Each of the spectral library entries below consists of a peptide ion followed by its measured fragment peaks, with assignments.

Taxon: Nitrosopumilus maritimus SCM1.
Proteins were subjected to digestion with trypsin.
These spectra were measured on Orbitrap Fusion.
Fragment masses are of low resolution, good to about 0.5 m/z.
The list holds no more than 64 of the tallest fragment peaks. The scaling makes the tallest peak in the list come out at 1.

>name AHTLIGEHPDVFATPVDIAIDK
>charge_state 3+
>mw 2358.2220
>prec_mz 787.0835
Peak m/z	abundance	label
192.1	0.228
199.3	0.156
207.2	0.331
209.1	1.000	b2
210.1	0.169
246.2	0.249
262.1	0.238	y2
310.2	0.264	b3
312.2	0.421
375.2	0.176	y3
446.3	0.187	y4
491.3	0.171
494.3	0.174
528.3	0.175
536.2	0.187	b10²⁺ or b5
559.4	0.200	y5
576.9	0.152	b11-H2O²⁺
577.3	0.156
650.3	0.142	b12-H2O²⁺
651.4	0.188
674.4	0.162	y6
685.9	0.144	b13-H2O²⁺
690.4	0.202
694.9	0.140	b13²⁺
730.5	0.140
732.4	0.175
751.3	0.215	y14²⁺
764.3	0.156
769.6	0.144
779.4	0.197
781.2	0.459	precursor-H2O³⁺
781.5	0.313
781.8	0.422
782.2	0.180
782.5	0.165
853.5	0.173	y8-NH3
870.5	0.573	y8
871.6	0.350	y8+i
901.5	0.148
953.5	0.176	y9-H2O
954.5	0.158
970.0	0.142
971.6	0.268	y9
1009.4	0.155
1025.5	0.176	y19²⁺ or y10-NH3
1026.1	0.264
1026.6	0.297
1042.6	0.178	y10
1043.6	0.233
1054.6	0.379
1055.6	0.231
1067.6	0.194
1068.1	0.218
1076.1	0.442	y20²⁺
1076.6	0.709
1077.1	0.356
1077.6	0.176
1079.5	0.188
1189.7	0.355	y11
1190.7	0.146	y11+i
1227.7	0.148
1339.8	0.209
1340.7	0.172
1501.8	0.279
Estimated confidence: high

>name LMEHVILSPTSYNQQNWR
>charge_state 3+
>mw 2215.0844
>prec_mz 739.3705
Peak m/z	abundance	label
159.1	0.360	immonium W
175.1	0.266	y1
185.1	0.156
213.1	0.167
217.1	0.167	a2
251.1	0.224
268.1	0.259
274.2	0.221
279.1	0.155
286.2	0.153
352.2	0.217
354.2	0.165
361.2	0.271	y2
372.1	0.223
389.2	0.657
467.3	0.155
475.3	0.464	y3
511.3	0.275	b4
524.2	0.362
535.4	0.154
552.3	0.333
581.3	0.172
587.1	0.247
603.4	0.387	y4
609.4	0.151
610.3	0.706	b5
611.3	0.180	b5+i
618.3	0.161
638.8	0.170
639.3	0.181
647.2	0.157	y10²⁺
691.4	0.162
714.3	0.158	y5-NH3
722.4	0.173
723.4	0.495	b6
724.4	0.233	b6+i
725.5	0.156
731.4	0.621	y5
732.5	0.186	y5+i
741.4	0.171
792.5	0.166
802.4	0.183
810.4	0.195
828.4	0.178	y6-NH3
836.5	0.387	b7
837.6	0.286
845.4	1.000	y6
846.4	0.449	y6+i
857.4	0.152
895.5	0.151
905.6	0.521	b8-H2O
906.5	0.300	b8-H2O+i
923.6	0.826	b8
924.6	0.342	b8+i
991.5	0.200
1008.5	0.507	y7
1009.5	0.286	y7+i
1078.5	0.229	y8-NH3
1095.5	0.513	y8
1096.5	0.364	y8+i
1190.7	0.220	b11-H2O
1191.7	0.175	b11-H2O+i
1196.6	0.182	y9
1197.6	0.151	y9+i
Estimated confidence: high

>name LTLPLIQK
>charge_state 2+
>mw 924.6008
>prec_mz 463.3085
Peak m/z	abundance	label
101.1	0.069
102.1	0.096
110.1	0.077
120.1	0.388
129.1	0.241
130.1	0.176
136.1	0.094
141.1	0.114
142.1	0.160
147.1	0.181	y1
159.2	0.250
169.2	0.083
173.1	0.098
175.1	0.160
183.1	0.156
185.2	0.072
187.1	0.425	a2
197.2	0.260	b2-H2O
199.2	0.069
201.1	0.111
211.1	0.228
215.2	0.330	b2
223.1	0.082
235.1	0.075
257.2	0.099	y2-H2O
258.2	0.133	y2-NH3
272.2	0.109
275.2	0.167	y2
299.7	0.151	y5²⁺
300.2	0.117	a3
310.3	0.161	b3-H2O
311.3	0.076
324.2	0.143
341.1	0.073
342.1	0.173
359.0	0.112
360.0	0.243
388.3	0.162	y3
389.3	0.067
430.2	0.232
452.3	0.104
473.4	0.092
486.3	0.080
501.4	0.084	y4
534.8	0.074
535.3	0.115
542.3	0.107
544.3	0.092
565.4	0.067
567.4	0.070
572.8	0.105
573.3	0.076
598.4	1.000	y5
599.4	0.310	y5+i
628.4	0.139
628.8	0.091
629.3	0.077
636.8	0.133
637.3	0.223
637.8	0.075
711.5	0.361	y6
712.6	0.201	y6+i
812.6	0.194	y7
813.5	0.104	y7+i
Estimated confidence: high

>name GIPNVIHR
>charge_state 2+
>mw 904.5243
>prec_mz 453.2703
Peak m/z	abundance	label
102.1	0.069
120.1	0.085
129.1	0.153
130.1	0.073
136.1	0.047
143.1	0.521	a2
144.1	0.045
145.1	0.046
147.2	0.099
155.2	0.070
159.1	0.082
169.2	0.051
170.1	0.084
171.1	0.127	b2
173.1	0.205
175.2	0.264	y1
184.2	0.047
186.2	0.043
199.2	0.061
201.2	0.083
212.2	0.282
213.2	0.058
215.1	0.220
219.1	0.048
243.2	0.089
251.2	0.056
311.2	0.137
312.2	0.148	y2
348.2	0.062
359.3	0.059
359.7	0.137
360.2	0.059
368.3	1.000	y6²⁺
368.8	0.526
375.2	0.049
386.2	0.045
392.2	0.067
402.3	0.055
425.3	0.287	y3
426.3	0.065	y3+i
436.2	0.054
444.7	0.044
524.4	0.330	y4
525.4	0.081	y4+i
548.3	0.047
588.2	0.054
607.4	0.117
608.4	0.049
621.4	0.046	y5-NH3
638.4	0.395	y5
639.4	0.166	y5+i
649.4	0.116
650.4	0.041
662.4	0.062
663.4	0.252
664.4	0.092
706.4	0.206
719.3	0.080
733.5	0.086
735.5	0.606	y6
736.5	0.275	y6+i
774.4	0.060
792.5	0.115
793.5	0.059
Estimated confidence: high

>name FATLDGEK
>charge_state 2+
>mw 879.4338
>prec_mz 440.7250
Peak m/z	abundance	label
99.2	0.027
102.1	0.041
110.2	0.070
120.2	1.000
121.1	0.086
129.1	0.085	y1-H2O
130.2	0.062
133.1	0.043
136.1	0.031
147.2	0.087	y1
157.2	0.023
158.1	0.018
173.2	0.022
175.2	0.041
186.1	0.035
187.2	0.064
191.2	0.206	a2
192.2	0.029
197.2	0.023
215.2	0.027
218.1	0.020
219.2	0.093	b2
233.2	0.019
239.2	0.022
249.2	0.181
250.1	0.029
258.2	0.024	y2-H2O
260.2	0.019
277.2	0.048
288.3	0.076
302.1	0.020	b3-H2O
320.2	0.018	b3
330.2	0.023
333.3	0.131	y3
334.2	0.028
358.2	0.021
395.2	0.022
400.2	0.019
417.3	0.035
431.3	0.017
431.8	0.024
432.3	0.019
448.3	0.103	y4
449.2	0.022	y4+i
521.3	0.045
549.3	0.024
561.3	0.071	y5
562.3	0.025	y5+i
603.3	0.299
604.3	0.105
605.4	0.026	b6
610.4	0.018
644.3	0.018
662.4	0.291	y6
663.4	0.112	y6+i
672.3	0.022
714.4	0.026
715.4	0.086	y7-H2O
716.4	0.030
719.4	0.019
724.4	0.019
732.4	0.107
733.4	0.193	y7
734.4	0.070	b7
Estimated confidence: high

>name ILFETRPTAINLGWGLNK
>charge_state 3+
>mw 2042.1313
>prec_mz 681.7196
Peak m/z	abundance	label
143.1	0.058
169.1	0.075
171.1	0.111
173.1	0.057
186.0	0.055
187.1	0.069
199.1	0.481	a2
200.2	0.111
227.2	0.365	b2
228.1	0.075
244.1	0.057	y2-NH3
261.2	0.135	y2
431.3	0.212	y4
432.3	0.067	y4+i
477.9	0.092
534.3	0.066
560.4	0.087
578.3	0.066
629.3	0.060	b11²⁺
645.4	0.104
674.4	0.216	y6
675.4	0.117	y6+i
758.5	0.148
771.0	0.091	y14²⁺
771.5	0.176
771.9	0.055
787.4	0.094	y7
803.5	0.081
806.5	0.115
824.1	0.099
834.4	0.065
835.5	0.097	y15²⁺ or b15²⁺
836.0	0.262
836.6	0.093
859.0	0.091
861.5	0.056
873.5	0.218
878.5	0.057
900.6	0.083
901.0	0.123
901.5	0.115	y8
902.5	0.097
909.0	0.910	y16²⁺
909.5	1.000
910.0	0.659
910.5	0.219
916.6	0.084
917.5	0.079
954.6	0.224
955.6	0.087
957.1	0.056
965.5	0.287	y17²⁺
966.1	0.252
966.6	0.298
967.0	0.086
977.5	0.072
1006.5	0.060
1007.6	0.067
1029.6	0.089	b9
1030.6	0.155
1143.7	0.088
1191.7	0.090
1192.6	0.064
1557.9	0.061
Estimated confidence: high